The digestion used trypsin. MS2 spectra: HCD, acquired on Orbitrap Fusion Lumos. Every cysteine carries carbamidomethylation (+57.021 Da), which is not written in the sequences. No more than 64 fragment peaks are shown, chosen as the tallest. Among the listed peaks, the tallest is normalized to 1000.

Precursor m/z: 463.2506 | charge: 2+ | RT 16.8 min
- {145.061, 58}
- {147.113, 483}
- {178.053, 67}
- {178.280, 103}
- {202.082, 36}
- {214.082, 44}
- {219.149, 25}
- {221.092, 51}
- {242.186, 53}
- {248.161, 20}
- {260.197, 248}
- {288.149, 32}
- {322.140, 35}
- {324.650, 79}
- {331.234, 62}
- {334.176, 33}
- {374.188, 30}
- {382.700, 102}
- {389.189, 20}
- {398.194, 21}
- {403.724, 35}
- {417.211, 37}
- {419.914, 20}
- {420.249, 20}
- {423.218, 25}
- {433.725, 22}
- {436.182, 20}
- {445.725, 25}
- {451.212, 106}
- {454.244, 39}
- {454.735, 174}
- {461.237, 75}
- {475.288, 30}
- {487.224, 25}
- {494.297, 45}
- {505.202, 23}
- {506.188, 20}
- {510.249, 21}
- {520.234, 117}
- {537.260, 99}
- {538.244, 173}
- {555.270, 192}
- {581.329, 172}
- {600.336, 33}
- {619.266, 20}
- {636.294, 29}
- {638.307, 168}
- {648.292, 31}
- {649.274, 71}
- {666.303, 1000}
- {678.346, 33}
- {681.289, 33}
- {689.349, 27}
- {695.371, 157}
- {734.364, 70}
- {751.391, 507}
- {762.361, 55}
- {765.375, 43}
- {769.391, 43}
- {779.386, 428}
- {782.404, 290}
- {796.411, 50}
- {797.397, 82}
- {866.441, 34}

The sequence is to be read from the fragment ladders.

The precursor sits at m/z 463.2506 with charge 2+, so the neutral mass is 924.487 Da.

y series, read from the C-terminus, starting from water plus a proton (19.018):
y1 147.113: +128.095 = K
y2 260.197: +113.084 = L/I
y4 475.288: +215.091 = a gap that could be N + T, or Q + S
y6 769.391: +294.103 = a gap that could be F + M(+15.99), or M + Y
From the last y ion to the whole peptide (MH+): 156.10 = R

b ladder from the N-terminus, baseline proton = 1.007:
b2 288.149: +287.142 = a gap that could be M + R, or T + W
b3 451.212: +163.063 = Y
b4 538.244: +87.032 = S
b5 666.303: +128.059 = Q
b6 779.386: +113.083 = L/I
MH+ less water exceeds the last b ion by 128.10, corresponding to K

Between the cleavages of b 288.149 and y 769.391, by the precursor mass: 131.04 = M

Peptide match RMYSQLK; calc. mass 924.485 Da. Caveat: nothing in these steps tells L from I.

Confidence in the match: 0.99
Matched peaks: 666.30: b(5), 751.39: a(6), 147.11: y(1), 779.39: b(6), 260.20: y(2), 454.74: p-NH3++, 538.24: b(4), 638.31: a(5), 520.23: b(4)-H2O, 451.21: b(3), 324.65: b(5)-H2O++, 649.27: b(5)-NH3, 762.36: b(6)-NH3, 242.19: y(2)-H2O, 769.39: y(6), 454.24: p-H2O++, 288.15: b(2), 648.29: b(5)-H2O, 475.29: y(4), 423.22: a(3), 510.25: a(4)
Likely interfering peptide: GSSNSYAIK, 2+, precursor 463.73. Ions: 145.06: b(2), 331.23: y(3), 494.30: y(4), 581.33: y(5), 695.37: y(6), 782.40: y(7)